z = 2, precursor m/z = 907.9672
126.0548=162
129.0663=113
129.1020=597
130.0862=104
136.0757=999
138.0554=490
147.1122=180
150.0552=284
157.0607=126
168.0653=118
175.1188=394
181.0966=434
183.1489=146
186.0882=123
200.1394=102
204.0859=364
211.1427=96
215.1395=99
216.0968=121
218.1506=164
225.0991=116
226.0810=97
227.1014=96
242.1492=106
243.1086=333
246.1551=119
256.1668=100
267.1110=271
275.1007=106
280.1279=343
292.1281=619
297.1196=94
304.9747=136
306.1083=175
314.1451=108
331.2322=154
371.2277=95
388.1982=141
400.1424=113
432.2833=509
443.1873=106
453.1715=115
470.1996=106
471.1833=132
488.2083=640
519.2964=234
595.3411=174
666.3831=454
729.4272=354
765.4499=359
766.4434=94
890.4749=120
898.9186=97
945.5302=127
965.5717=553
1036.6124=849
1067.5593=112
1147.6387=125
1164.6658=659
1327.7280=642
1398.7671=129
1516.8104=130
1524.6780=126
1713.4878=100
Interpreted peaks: 136.0757: Y immonium, 1036.6124: y10, 1164.6658: y11, 1327.7280: y12, 488.2083: b5, 292.1281: int. YQ, 129.1020: y1-H2O, 965.5717: y9, 432.2833: y4, 666.3831: y6, 765.4499: y7, 243.1086: int. QN, 147.1122: y1, 595.3411: y5, 218.1506: y2, 331.2322: y3, 471.1833: b5-NH3, 1398.7671: y13, 157.0607: b2-H2O, 1147.6387: y11-NH3, 186.0882: int. NA, 216.0968: int. SQ, 400.1424: b4-NH3, 314.1451: int. QNA, 470.1996: b5-H2O, 130.0862: y1-NH3, 200.1394: y2-H2O, 215.1395: int. TL, 371.2277: int. ATVV
First choice: SSQNAYQATVVAYTLAK - high
Modified residues: none; Species: Dreissena polymorpha

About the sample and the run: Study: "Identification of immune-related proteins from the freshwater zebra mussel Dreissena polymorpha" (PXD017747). The material is from Dreissena polymorpha. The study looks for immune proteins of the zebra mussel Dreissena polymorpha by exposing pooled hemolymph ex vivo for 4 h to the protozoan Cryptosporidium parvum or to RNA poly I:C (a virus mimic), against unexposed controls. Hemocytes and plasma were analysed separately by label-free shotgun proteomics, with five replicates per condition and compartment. Digestion of the proteins employed trypsin. Acquired on Q Exactive HF.